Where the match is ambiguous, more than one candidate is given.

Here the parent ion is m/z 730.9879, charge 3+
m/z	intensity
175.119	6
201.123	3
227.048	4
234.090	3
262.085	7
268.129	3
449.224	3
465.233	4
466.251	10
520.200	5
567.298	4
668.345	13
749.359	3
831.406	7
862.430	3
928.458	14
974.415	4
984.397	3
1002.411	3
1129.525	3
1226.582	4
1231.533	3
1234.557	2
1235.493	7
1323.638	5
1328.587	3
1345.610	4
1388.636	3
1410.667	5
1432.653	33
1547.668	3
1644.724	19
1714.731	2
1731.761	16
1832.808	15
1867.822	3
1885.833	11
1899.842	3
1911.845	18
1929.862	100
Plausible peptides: {"TC(cam)PTSPDSPPGGSPYTTPGHR, carrying a sodium ion in place of a proton (+21.982 Da) at an undetermined site": 0.90}
Ion assignments: {"175.119": "y1", "234.090": "a2", "262.085": "b2", "449.224": "y4-NH3", "466.251": "y4", "520.200": "int. PTSPD(na)", "567.298": "y5", "668.345": "y6", "831.406": "y7", "928.458": "y8", "1129.525": "y11", "1226.582": "y12", "1323.638": "y13", "1410.667": "y14", "1547.668": "y15", "1644.724": "y16", "1714.731": "y17-NH3", "1731.761": "y17", "1832.808": "y18", "1911.845": "y19-H2O", "1929.862": "y19"}

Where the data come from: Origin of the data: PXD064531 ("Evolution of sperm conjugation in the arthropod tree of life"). The protein sample was treated with trypsin for digestion. The data come from Orbitrap Fusion Lumos.